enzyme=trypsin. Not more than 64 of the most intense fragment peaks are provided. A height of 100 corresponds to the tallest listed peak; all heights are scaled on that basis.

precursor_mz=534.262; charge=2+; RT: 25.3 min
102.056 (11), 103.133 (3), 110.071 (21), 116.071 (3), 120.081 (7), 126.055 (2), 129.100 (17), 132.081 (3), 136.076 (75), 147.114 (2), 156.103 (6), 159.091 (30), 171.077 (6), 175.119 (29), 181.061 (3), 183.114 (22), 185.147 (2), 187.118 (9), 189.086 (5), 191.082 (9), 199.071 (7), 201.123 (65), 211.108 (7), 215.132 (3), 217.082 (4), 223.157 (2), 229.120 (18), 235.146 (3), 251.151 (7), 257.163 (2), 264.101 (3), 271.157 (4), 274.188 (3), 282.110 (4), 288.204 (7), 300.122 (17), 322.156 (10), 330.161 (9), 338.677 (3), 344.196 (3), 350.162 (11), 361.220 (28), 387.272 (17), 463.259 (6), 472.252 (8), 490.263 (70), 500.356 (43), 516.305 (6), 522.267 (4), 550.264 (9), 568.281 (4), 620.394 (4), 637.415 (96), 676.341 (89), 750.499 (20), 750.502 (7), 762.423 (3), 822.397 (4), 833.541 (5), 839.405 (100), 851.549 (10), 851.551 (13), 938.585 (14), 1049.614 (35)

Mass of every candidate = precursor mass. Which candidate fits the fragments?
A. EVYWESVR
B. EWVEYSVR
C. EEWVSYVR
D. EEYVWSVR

A, that is, EVYWESVR.

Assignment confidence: almost certain, 99%
Peak assignments: 102.056 a1, 136.076 immonium Y, 159.091 immonium W, 175.119 y1, 189.086 internal ES-CO, 199.071 internal ES-H2O, 201.123 a2, 211.108 b2-H2O, 217.082 internal ES, 229.120 b2, 257.163 y2-NH3, 274.188 y2, 330.161 y5-NH3^2, 338.677 y5^2, 344.196 y3-NH3, 361.220 y3, 472.252 y4-H2O, 490.263 y4, 676.341 y5, 839.405 y6